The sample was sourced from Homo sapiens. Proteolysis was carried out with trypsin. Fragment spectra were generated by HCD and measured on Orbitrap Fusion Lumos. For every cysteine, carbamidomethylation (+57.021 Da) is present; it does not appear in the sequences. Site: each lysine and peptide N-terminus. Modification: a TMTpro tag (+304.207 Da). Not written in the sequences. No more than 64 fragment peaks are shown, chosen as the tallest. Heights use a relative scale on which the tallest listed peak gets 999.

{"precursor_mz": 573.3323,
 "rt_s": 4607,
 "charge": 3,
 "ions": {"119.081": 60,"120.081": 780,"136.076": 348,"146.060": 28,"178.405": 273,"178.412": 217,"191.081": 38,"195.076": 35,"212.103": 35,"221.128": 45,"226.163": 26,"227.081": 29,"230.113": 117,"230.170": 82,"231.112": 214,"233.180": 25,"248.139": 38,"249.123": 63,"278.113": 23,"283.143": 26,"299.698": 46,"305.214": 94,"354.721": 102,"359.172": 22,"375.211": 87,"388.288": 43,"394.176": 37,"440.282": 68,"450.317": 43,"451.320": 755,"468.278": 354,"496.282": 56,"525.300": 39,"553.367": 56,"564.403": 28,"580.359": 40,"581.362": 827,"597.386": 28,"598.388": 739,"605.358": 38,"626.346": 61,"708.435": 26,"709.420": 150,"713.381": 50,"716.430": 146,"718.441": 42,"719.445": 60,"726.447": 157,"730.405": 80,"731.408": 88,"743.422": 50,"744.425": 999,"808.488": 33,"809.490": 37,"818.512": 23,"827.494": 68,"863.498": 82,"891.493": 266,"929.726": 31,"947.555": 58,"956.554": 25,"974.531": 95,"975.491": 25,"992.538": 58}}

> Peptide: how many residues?
8 residues long.

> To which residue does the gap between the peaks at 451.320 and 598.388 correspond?
Spacing 147.068 -> phenylalanine (F), residue mass 147.068.

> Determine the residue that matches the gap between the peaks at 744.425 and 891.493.
Delta = 147.068; match: phenylalanine (F) (residue mass 147.068).

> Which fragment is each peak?
451.320 y1 +K
226.163 y1++
598.388 y2 +F
299.698 y2++
726.447 y3 +Q
827.494 y4 +T
468.278 b1 +Y
581.362 b2 +L
744.425 b3 +Y
891.493 b4 +F
992.538 b5 +T
708.435 y3-H2O
709.420 y3-NH3
809.490 y4-H2O
956.554 y5-H2O
974.531 b5-H2O
440.282 a1
553.367 a2
716.430 a3
863.498 a4
212.103 internal TQ-H2O
221.128 internal FT-CO
230.113 internal TQ
231.112 internal FT-H2O
249.123 internal FT
120.081 F immonium
136.076 Y immonium
305.214 intact tag

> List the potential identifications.
* YLYFTQFK (0.99)

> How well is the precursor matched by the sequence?
The error is +0.8 ppm, given a calculated m/z of 573.3318.